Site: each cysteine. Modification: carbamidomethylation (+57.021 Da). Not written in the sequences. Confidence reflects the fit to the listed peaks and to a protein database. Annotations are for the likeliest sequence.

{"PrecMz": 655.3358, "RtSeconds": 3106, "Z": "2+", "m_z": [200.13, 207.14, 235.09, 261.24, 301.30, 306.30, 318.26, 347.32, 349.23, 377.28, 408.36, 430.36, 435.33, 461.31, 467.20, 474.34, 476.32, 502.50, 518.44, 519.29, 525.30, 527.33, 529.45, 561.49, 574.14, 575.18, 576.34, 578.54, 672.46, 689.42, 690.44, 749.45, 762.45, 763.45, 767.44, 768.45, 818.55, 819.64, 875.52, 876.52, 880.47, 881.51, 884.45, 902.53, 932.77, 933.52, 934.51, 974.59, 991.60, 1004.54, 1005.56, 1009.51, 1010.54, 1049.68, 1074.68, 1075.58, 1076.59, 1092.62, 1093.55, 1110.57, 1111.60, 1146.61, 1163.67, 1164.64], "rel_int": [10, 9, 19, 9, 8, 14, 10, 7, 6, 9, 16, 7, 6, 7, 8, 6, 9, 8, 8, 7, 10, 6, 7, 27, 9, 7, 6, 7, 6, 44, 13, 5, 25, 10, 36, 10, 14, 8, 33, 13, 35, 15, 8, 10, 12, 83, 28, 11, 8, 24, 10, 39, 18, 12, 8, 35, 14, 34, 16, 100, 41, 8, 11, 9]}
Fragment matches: 261.24 y2 +NK; 408.36 y3 +F; 767.44 y6 +ETE; 880.47 y7 +L; 1009.51 y8 +E; 1110.57 y9 +T; 200.13 b2 +AK; 301.30 b3 +T; 430.36 b4 +E; 672.46 b6 +LE; 902.53 b8 +TE; 1049.68 b9 +F; 1163.67 b10 +N; 749.45 y6-H2O; 525.30 b5-H2O; 884.45 b8-H2O; 1146.61 b10-NH3; 768.45 y6 iso1; 881.51 y7 iso1; 1010.54 y8 iso1; 1111.60 y9 iso1; 1164.64 b10 iso1
Plausible peptides:
* AKTELETEFNK (very high)
Molecular formula: C57H92N14O21
Calculated mass: 1308.6561 Da
Precursor error: +0.7 ppm
Bonds covered: 8 of 10
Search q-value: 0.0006
From protein: Outer membrane protein (B9G79_11365, A0A1Z3N9G2)
Residues: 41-51
Neutral mass: 1308.657 Da

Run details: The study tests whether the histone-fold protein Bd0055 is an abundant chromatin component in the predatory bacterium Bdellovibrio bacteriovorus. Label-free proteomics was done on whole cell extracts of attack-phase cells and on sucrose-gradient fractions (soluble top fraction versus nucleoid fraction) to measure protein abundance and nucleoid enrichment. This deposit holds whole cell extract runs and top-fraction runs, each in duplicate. The sample: organism: Bdellovibrio bacteriovorus; material: cells; extract: sucrose gradient top fraction (soluble cytosolic proteins); method: LTQ Orbitrap Velos, CID, 120 min stepped gradient. Digestion of the proteins employed trypsin. Fragmentation was carried out by CID. The fragment scans are low resolution (about ±0.5 m/z).